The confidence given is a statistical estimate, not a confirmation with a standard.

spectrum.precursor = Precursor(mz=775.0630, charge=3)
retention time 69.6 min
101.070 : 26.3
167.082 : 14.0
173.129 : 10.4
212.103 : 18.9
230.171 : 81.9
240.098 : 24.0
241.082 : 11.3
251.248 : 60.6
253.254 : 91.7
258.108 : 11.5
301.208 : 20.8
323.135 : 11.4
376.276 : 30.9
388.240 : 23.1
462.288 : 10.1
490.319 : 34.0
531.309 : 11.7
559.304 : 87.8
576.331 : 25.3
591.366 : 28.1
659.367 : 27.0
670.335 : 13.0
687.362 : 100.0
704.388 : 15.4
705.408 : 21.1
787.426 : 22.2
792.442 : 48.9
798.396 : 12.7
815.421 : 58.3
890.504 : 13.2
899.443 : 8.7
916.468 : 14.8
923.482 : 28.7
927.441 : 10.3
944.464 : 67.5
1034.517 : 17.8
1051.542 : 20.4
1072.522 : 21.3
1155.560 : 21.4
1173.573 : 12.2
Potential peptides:
1) (tmt)-ASGNQQEQTVQMSNTNK(tmt) | 99%
Modified residues: a TMT 6/10/11-plex tag on the N-terminus and a TMT 6/10/11-plex tag on K17 | Molecular formula: C88[13C]8H161N27[15N]2O35S | Calculated mass: 2322.1640 Da | Cleavages seen: 15 of 16 | Organism: Mytilus galloprovincialis | Observed mass: 2322.167 Da | Residues the ladder does not order: G3-N4
Ions assigned: 376.276: y1 | 490.319: y2 | 591.366: y3 | 705.408: y4 | 792.442: y5 | 923.482: y6 | 1051.542: y7 | 301.208: b1 | 388.240: b2 | 559.304: b4 | 687.362: b5 | 815.421: b6 | 944.464: b7 | 1072.522: b8 | 1173.573: b9 | 1034.517: y7-NH3 | 670.335: b5-NH3 | 798.396: b6-NH3 | 927.441: b7-NH3 | 1155.560: b9-H2O | 531.309: a4 | 659.367: a5 | 787.426: a6 | 916.468: a7 | 240.098: int(QE-H2O) | 258.108: int(QE) | 101.070: Imm-Q | 230.171: tag ion

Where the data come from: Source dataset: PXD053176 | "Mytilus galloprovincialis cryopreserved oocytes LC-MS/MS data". This sample is of Mytilus galloprovincialis origin. Protein cleavage by trypsin. The mass spectrometer used for acquisition was LTQ Orbitrap Elite.